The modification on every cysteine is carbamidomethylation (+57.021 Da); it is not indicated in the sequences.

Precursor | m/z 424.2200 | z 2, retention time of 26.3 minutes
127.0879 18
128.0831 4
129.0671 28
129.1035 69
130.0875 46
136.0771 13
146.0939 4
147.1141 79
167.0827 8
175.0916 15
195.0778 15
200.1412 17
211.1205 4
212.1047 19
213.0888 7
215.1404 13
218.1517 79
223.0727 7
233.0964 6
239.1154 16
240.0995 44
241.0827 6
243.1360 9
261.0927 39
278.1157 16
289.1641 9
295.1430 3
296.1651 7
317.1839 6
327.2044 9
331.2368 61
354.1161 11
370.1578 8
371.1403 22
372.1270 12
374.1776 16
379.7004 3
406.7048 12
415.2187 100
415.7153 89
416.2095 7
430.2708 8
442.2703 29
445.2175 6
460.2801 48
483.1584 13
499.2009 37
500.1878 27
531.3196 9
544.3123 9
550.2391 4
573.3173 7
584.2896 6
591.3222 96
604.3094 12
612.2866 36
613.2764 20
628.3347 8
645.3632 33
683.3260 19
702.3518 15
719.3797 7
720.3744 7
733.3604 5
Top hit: QQMELAK, probability 0.90
Elemental formula: C35H62N10O12S | Calculated mass: 846.4269 Da | Explained intensity: 75% | Backbone bonds with an ion: 6 of 6 | Taxon: Homo sapiens | Observed mass: 846.425 Da | Order not shown by the fragments: none
Identified fragments:
147.1141,y_1
218.1517,y_2
331.2368,y_3
460.2801,y_4
591.3222,y_5
296.1651,y_5++
719.3797,y_6
129.1035,y_1-H2O
130.0875,y_1-NH3
200.1412,y_2-H2O
442.2703,y_4-H2O
573.3173,y_5-H2O
702.3518,y_6-NH3
239.1154,b_2-H2O
240.0995,b_2-NH3
370.1578,b_3-H2O
371.1403,b_3-NH3
499.2009,b_4-H2O
500.1878,b_4-NH3
612.2866,b_5-H2O
613.2764,b_5-NH3
683.3260,b_6-H2O
415.2187,precursor-H2O++
415.7153,precursor-NH3++
215.1404,EL-CO internal
233.0964,ME-CO internal
243.1360,EL internal
261.0927,ME internal
374.1776,MEL internal
445.2175,MELA internal

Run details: Species of origin: Homo sapiens. The protease used was trypsin. Fragmentation = HCD.